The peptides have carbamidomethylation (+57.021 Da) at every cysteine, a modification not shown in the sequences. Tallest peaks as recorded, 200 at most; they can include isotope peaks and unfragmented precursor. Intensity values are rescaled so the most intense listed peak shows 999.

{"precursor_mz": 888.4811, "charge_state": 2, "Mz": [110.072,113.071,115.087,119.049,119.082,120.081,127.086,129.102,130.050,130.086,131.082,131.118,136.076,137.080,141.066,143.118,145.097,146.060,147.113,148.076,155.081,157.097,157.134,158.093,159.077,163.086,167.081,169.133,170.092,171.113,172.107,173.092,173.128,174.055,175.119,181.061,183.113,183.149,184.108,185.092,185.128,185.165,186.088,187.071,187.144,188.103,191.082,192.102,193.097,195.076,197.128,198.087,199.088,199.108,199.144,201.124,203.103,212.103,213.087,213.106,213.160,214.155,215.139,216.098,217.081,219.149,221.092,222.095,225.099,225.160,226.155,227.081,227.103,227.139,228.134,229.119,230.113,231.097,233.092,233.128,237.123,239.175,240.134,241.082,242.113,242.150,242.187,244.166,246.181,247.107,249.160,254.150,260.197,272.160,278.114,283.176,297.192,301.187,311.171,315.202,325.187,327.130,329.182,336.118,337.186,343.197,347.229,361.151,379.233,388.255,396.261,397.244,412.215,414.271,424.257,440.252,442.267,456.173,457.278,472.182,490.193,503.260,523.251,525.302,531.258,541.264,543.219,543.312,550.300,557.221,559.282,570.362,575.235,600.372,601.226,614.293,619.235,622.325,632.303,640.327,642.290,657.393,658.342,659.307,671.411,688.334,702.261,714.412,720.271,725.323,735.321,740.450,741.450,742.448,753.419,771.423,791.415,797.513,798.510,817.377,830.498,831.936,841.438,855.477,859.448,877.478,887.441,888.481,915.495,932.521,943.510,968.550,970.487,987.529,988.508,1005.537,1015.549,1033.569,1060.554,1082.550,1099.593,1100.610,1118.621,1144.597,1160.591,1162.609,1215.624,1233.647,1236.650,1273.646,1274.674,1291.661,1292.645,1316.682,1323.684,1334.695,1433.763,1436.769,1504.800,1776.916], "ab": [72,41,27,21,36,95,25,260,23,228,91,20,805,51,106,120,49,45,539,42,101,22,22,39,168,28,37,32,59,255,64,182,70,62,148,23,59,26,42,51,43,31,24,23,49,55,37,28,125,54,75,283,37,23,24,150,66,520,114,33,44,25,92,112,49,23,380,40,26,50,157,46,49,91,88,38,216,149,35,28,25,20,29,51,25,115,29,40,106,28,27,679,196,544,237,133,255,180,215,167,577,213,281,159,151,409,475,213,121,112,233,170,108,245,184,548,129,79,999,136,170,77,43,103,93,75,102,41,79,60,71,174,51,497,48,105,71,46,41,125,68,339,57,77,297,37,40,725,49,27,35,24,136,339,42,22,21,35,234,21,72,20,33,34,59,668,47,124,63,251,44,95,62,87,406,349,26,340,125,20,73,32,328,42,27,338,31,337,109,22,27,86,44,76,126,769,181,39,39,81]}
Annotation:
y1 147.113
y2 246.181
y3 347.229
y6 600.372
y7 657.393
y8 714.412
y9 877.478
y10 1005.537
y11 1118.621
y12 1233.647
y13 1334.695
y14 1433.763
y15 1504.800
y17^2 831.936
b2 171.113
b3 272.160
b4 343.197
b5 442.267
b6 543.312
b7 658.342
b8 771.423
b13 1273.646
y1-H2O 129.102
y1-NH3 130.086
y10-H2O 987.529
y10-NH3 988.508
y11-H2O 1100.610
y13-H2O 1316.682
b3-H2O 254.150
b4-H2O 325.187
b5-H2O 424.257
b6-H2O 525.302
b7-H2O 640.327
b8-H2O 753.419
a2 143.118
a3 244.166
a4 315.202
a5 414.271
prec^2 888.481
int(GP-CO) 127.086
int(GT-CO) 131.082
int(GT-H2O) 141.066
int(TA-CO) 145.097
int(GP) 155.081
int(GV) 157.097
int(GT) 159.077
int(TA) 173.092
int(VT-CO) 173.128
int(VT-H2O) 183.113
int(YG-CO) 193.097
int(VT) 201.124
int(GGP) 212.103
int(IQ-CO) 214.155
int(TD) 217.081
int(YG) 221.092
int(DI) 229.119
int(GTA) 230.113
int(IQ) 242.150
int(YGG) 278.114
int(GPGV) 311.171
int(GTAV) 329.182
Y immonium 136.076
Y immonium M+1 137.080
int(GGP) M+1 213.106
int(YG) M+1 222.095
Candidate: LGTAVTDIQYGGPGVTVK
Estimated probability: 99%
Modified residues: none
Theoretical neutral mass: 1774.9465 Da
Intensity explained: 54%
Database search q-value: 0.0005
Observed mass: 1774.948 Da

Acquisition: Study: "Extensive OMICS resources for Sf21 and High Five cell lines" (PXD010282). The study's record names Spodoptera frugiperda and Trichoplusia ni. Experimental condition: strain: Sf21; material: cells; extract: tryptic peptides, high pH reversed-phase prefractionated; method: MaxQuant Andromeda peak list, HCD FTMS. enzyme=trypsin. The peak lists were processed by MaxQuant, which moves fragments of known charge to their 1+ m/z.